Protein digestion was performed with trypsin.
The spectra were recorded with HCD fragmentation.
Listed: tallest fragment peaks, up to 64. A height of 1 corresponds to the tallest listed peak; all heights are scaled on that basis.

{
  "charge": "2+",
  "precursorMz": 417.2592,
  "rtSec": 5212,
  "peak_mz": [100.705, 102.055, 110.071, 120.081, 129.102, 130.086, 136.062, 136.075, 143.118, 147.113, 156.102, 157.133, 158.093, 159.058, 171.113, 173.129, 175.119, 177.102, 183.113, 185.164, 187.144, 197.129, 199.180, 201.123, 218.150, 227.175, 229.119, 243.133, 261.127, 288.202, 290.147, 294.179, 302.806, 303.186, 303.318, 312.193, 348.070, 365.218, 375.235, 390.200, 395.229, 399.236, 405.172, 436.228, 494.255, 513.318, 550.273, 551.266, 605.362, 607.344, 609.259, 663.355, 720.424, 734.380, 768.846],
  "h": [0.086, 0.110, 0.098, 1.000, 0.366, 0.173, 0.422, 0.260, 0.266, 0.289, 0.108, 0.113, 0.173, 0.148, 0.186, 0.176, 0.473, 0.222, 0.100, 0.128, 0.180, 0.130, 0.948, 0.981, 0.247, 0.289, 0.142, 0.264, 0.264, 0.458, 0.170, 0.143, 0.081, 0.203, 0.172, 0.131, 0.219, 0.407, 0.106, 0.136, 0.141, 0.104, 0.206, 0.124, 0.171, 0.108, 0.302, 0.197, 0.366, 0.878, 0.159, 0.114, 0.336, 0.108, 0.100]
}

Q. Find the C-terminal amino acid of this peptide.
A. Lysine (K).

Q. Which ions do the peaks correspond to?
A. 147.113 y1 +K | 218.150 y2 +A | 365.218 y3 +F | 494.255 y4 +E | 607.344 y5 +L | 720.424 y6 +L | 227.175 b2 +LL | 129.102 y1-H2O | 130.086 y1-NH3 | 201.123 y2-NH3 | 199.180 a2 | 243.133 int(LE) | 390.200 int(LEF) | 102.055 imm E | 120.081 imm F

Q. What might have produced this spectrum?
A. LLLEFAK [very strong]